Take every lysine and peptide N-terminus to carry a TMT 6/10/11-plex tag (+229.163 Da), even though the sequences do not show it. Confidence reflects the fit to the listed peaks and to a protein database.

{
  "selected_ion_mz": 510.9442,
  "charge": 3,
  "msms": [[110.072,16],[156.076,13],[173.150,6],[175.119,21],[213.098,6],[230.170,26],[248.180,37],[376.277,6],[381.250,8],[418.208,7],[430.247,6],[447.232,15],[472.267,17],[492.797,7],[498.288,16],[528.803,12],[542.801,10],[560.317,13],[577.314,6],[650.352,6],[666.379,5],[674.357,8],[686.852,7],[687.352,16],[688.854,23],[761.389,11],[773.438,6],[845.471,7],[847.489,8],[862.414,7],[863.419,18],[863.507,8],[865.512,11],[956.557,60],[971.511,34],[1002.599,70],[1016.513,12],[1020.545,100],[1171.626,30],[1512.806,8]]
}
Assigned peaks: 175.12: y1 | 447.23: y4 | 560.32: y5 | 674.36: y6 | 761.39: y7 | 1016.51: y10 | 971.51: b7 | 542.80: b8++ | 1171.63: b9 | 650.35: b10++ | 498.29: b2-NH3 | 666.38: b4-NH3 | 577.31: b9-H2O++ | 230.17: tag ion
Peptide call: ERPASSNLSQGR [secure]
Modifications: only the fixed ones
Molecular formula: C59[13C]4H108N21[15N]O22
Calculated monoisotopic mass: 1529.8113 Da
Mass error: -0.4 ppm
Intensity explained: 30%
Backbone bonds with an ion: 8 of 11
Order taken from the database: E1-R2, P3-S5

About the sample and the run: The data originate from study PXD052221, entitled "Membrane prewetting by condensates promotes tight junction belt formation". The sample originates from Canis lupus familiaris. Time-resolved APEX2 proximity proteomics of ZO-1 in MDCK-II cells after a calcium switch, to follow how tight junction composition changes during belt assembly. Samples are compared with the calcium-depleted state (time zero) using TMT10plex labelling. Conditions of this sample: strain: MDCK-II. Digestion was done with trypsin. Instrument = Orbitrap Fusion Lumos.